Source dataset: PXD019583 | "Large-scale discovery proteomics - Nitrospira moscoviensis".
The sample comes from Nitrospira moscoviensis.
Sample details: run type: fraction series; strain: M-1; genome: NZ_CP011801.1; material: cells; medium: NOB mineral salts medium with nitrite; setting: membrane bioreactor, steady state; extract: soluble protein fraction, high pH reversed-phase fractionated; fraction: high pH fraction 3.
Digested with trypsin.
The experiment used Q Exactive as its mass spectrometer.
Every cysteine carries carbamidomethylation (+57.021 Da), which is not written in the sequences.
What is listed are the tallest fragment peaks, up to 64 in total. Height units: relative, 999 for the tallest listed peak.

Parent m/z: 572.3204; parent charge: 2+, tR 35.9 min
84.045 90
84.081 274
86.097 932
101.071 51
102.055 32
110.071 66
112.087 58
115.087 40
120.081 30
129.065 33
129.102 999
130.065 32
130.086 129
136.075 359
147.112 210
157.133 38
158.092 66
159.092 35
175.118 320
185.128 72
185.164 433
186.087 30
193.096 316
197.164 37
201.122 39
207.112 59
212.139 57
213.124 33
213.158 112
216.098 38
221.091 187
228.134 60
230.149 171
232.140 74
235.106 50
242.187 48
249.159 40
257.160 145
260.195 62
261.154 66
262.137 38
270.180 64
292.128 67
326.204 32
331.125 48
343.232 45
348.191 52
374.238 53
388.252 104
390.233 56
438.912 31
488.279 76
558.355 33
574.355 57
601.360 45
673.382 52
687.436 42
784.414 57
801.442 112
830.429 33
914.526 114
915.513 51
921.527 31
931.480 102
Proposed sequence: IVTNDLNLNK (prob. 99%)
PTMs: none
Monoisotopic mass: 1142.6295 Da
Mass error: -2.9 ppm
Explained intensity: 48%
Bond coverage: 7 of 9
Taxon: Nitrospira moscoviensis
Measured neutral mass: 1142.626 Da
Order not fixed by the main ion series: I1-V2, N4-D5
Marked peaks: {"84.08": "imm. K-NH3", "86.10": "imm. L/I", "129.10": "y1-H2O", "130.09": "y1-NH3", "147.11": "y1", "185.16": "a2", "213.16": "b2", "261.15": "y2", "331.13": "int(TND)", "374.24": "y3", "488.28": "y4", "601.36": "y5", "830.43": "y7", "931.48": "y8"}
Another precursor seems to contribute: TKIQDAVGALK/2 at m/z 572.34, with b2 230.15, y2 260.20, b3 343.23, y4 388.25, y6 558.36, y7 673.38, y8 801.44, y9 914.53